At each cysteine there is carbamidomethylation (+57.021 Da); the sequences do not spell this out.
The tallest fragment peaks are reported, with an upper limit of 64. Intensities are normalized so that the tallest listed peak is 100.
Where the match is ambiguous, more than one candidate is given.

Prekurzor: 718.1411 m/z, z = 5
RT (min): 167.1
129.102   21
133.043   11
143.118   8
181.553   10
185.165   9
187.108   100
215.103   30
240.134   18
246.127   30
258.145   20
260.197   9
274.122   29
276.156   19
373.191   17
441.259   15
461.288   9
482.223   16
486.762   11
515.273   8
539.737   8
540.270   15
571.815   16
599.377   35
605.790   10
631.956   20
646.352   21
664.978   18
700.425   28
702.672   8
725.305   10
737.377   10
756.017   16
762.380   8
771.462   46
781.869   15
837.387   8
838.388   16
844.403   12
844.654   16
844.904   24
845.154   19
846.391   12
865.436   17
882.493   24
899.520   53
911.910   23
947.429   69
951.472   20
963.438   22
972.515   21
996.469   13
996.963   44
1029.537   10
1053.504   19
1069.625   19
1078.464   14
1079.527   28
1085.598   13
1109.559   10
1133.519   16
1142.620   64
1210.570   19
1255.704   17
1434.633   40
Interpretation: DVMQNHLLQMLCLVAM(ox)EKPASTN(-nh3)SDDVRDEK
Assignment confidence: 35%
Not ruled out: none close
Observed mass: 3585.669 Da
Ion assignments: 187.108 -> a2, 215.103 -> b2, 1079.527 -> b9, 963.438 -> y8, 129.102 -> y1-H2O, 646.352 -> y5, 258.145 -> y2-H2O, 951.472 -> b8, 1210.570 -> b10, 276.156 -> y2, 373.191 -> internal-LQM, 838.388 -> b7, 482.223 -> y8++, 540.270 -> b9++, 133.043 -> imm C(cam), 605.790 -> b10++, 725.305 -> b6, 837.387 -> y15++

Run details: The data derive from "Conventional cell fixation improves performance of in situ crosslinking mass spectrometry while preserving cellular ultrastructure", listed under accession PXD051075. The study's record names Escherichia coli and Homo sapiens. Recorded for this sample: strain: A549; material: cells; treatment: no fixation; dose: 1 mM labeling reagent; time: 30 min labeling; medium: Ham's F-12K with 10% FBS. The enzyme used for digestion was trypsin. The fragmentation method was HCD, and the measurements were made on Orbitrap Eclipse.